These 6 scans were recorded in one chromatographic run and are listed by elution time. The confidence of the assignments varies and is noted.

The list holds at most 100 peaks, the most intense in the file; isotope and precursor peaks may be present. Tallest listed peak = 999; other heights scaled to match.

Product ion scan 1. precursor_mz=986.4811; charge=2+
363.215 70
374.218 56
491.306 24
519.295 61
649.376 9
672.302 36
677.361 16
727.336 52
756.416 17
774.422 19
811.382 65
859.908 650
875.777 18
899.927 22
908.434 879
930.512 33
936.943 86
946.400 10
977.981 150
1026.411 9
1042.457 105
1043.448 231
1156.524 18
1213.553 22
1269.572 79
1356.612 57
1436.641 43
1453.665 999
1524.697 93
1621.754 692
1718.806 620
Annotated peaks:
y3: 374.22
y6: 672.30
y10: 1042.46
y13: 1269.57
y14: 1356.61
y15: 1453.67
y15²⁺: 727.34
y16: 1524.70
y17: 1621.75
y17²⁺: 811.38
y18: 1718.81
y18²⁺: 859.91
y19²⁺: 908.43
y20²⁺: 936.94
b6: 519.30
b11: 930.51
y15-NH3: 1436.64
y19-NH3²⁺: 899.93
Candidate: VGPPPAPSGGLPGTDNSD[Dehydrated]QAR [tentative]; VGPPPAPSGGLPGTDNS[Dehydrated]DQAR [speculative]; VGPPPAPSGGLPGTD[Dehydrated]NSDQAR [speculative]

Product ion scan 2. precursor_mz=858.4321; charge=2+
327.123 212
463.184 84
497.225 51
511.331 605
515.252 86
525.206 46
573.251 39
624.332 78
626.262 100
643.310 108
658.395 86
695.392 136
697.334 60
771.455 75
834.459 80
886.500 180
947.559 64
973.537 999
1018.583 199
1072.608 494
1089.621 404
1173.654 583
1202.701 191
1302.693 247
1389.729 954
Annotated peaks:
y6: 658.40
y8: 886.50
y9: 973.54
y10: 1072.61
y11: 1173.65
y12: 1302.69
y13: 1389.73
b4-H2O: 525.21
Candidate: YYSETVSS[Formyl]LNNVLAK [good]

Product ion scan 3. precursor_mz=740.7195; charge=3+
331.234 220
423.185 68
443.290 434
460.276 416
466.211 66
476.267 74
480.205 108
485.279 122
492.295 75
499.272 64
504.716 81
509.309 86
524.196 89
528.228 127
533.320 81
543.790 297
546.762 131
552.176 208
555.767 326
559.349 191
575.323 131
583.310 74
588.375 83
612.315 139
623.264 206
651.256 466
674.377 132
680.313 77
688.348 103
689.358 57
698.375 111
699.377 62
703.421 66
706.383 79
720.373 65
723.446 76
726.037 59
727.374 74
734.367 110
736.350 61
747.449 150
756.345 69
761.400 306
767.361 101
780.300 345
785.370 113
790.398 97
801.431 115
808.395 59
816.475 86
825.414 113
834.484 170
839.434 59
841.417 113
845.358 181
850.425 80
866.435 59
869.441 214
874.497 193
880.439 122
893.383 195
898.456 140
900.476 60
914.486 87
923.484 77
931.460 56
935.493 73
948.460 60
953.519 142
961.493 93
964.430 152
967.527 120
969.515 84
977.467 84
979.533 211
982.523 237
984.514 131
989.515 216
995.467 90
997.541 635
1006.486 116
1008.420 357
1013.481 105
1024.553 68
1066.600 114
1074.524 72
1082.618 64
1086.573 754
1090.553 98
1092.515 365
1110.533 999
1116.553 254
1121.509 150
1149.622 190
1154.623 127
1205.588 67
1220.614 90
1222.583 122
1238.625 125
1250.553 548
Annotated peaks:
y3: 331.23
y4: 460.28
y5: 559.35
y6: 674.38
y7: 761.40
y8: 874.50
y9: 1013.48
y10: 1110.53
y10²⁺: 555.77
y11²⁺: 612.32
b4: 533.32
b6: 747.45
b7: 834.48
b8: 997.54
b8²⁺: 499.27
y9-H2O: 995.47
y10-H2O: 1092.52
y10-H2O²⁺: 546.76
y11-H2O: 1205.59
y14-NH3²⁺: 785.37
b7-H2O: 816.48
b8-H2O: 979.53
PD[Cation:Al]LSDV internal: 651.26
Candidate: KKFETLSYLPDLSDVELAK + an aluminium ion in place of three protons (+23.958 Da) (site open) [good]

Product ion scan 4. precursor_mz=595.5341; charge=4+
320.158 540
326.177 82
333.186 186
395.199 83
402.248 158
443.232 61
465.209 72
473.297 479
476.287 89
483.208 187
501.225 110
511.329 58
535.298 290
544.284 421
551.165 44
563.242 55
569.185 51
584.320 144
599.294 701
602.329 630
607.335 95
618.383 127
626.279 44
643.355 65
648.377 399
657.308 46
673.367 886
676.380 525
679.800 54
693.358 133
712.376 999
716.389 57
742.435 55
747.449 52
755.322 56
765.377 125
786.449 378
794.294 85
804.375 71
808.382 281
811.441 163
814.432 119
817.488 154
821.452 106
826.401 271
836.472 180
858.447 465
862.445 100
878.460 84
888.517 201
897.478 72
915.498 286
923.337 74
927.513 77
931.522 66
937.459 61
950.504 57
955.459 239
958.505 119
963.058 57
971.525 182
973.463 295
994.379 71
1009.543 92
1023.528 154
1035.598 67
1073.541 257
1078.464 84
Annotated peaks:
y3: 402.25
y5: 602.33
y6: 673.37
y7: 786.45
y8: 915.50
b5: 569.19
b7: 794.29
b8: 923.34
b9: 994.38
y5-H2O: 584.32
y8-H2O: 897.48
Candidate: NSDIDPQEAQQTLEIAEANLR with an aluminium ion in place of three protons (+23.958 Da) (unlocalised) [tentative]

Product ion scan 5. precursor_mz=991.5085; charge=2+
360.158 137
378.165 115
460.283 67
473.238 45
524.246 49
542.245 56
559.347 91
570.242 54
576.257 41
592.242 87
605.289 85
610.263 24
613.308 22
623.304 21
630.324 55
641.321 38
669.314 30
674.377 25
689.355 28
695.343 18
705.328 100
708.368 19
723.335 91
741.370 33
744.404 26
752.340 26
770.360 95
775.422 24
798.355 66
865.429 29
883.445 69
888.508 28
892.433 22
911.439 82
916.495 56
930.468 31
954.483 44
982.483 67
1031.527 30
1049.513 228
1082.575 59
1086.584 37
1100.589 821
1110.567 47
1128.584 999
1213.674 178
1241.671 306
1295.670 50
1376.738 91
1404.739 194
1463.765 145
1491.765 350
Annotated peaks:
y4: 460.28
y5: 559.35
y6: 674.38
y8: 916.50
y9: 1031.53
y10: 1128.58
y11: 1241.67
y12: 1404.74
y13: 1491.77
b3: 378.17
y10-H2O: 1110.57
b3-H2O: 360.16
b4-H2O: 473.24
b6-H2O: 723.34
PDLT[Formyl]D internal: 570.24
PDLT[Formyl]DV internal: 669.31
Candidate: FETLSYLPDLT[Formyl]DVELAK [tentative]; FETLS[Formyl]YLPDLTDVELAK [speculative]

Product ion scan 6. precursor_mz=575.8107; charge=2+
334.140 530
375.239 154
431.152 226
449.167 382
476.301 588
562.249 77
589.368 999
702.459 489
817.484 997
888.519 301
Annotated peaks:
y3: 375.24
y5: 589.37
y6: 702.46
y7: 817.48
y8: 888.52
b3: 334.14
b4: 449.17
b5: 562.25
b4-H2O: 431.15
Candidate: [Formyl]-SFADIITSIR [good]

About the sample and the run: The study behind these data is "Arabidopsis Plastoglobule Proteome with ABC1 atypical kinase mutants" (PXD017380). Sample species: Arabidopsis thaliana. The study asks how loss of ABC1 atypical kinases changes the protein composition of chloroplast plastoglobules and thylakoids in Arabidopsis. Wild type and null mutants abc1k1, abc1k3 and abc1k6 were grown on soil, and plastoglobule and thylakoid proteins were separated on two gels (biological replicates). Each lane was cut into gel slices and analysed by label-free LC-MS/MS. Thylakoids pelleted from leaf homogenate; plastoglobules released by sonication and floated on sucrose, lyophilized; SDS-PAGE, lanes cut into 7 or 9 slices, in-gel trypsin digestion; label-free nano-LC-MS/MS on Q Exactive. The protein sample was treated with trypsin for digestion. Which instrument? Q Exactive.